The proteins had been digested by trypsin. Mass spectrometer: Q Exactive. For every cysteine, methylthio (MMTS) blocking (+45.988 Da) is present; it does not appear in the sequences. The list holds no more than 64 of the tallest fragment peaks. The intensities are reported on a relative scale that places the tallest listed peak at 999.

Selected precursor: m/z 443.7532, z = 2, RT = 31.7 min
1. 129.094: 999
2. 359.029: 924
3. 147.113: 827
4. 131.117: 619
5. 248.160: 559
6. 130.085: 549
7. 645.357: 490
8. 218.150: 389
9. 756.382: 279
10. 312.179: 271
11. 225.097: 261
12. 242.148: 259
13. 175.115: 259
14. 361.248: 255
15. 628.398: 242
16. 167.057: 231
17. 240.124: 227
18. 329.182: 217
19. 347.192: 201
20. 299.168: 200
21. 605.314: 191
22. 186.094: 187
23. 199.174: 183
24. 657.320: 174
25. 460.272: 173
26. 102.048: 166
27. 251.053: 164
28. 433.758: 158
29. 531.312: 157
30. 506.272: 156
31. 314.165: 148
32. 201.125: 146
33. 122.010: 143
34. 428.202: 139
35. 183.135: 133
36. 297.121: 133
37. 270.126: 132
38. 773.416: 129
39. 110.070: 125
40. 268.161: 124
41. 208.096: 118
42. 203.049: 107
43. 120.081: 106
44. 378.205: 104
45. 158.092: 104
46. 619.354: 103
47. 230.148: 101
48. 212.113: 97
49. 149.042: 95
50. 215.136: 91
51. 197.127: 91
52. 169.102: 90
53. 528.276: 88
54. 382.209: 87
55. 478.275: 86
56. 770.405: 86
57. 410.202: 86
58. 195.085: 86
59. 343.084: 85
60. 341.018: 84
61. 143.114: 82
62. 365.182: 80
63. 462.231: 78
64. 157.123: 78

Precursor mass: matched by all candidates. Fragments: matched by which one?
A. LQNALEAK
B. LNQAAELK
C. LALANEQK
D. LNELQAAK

The answer is A, LQNALEAK. Series b and y, matched ions: 8 for A, 4 for B, 2 for C and 3 for D.

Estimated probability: 99%
Marked peaks: 147.11 is y1 +K | 218.15 is y2 +A | 347.19 is y3 +E | 460.27 is y4 +L | 531.31 is y5 +A | 645.36 is y6 +N | 773.42 is y7 +Q | 242.15 is b2 +LQ | 130.09 is y1-NH3 | 201.13 is y2-NH3 | 329.18 is y3-H2O | 756.38 is y7-NH3 | 378.21 is y7-H2O²⁺ | 410.20 is b4-NH3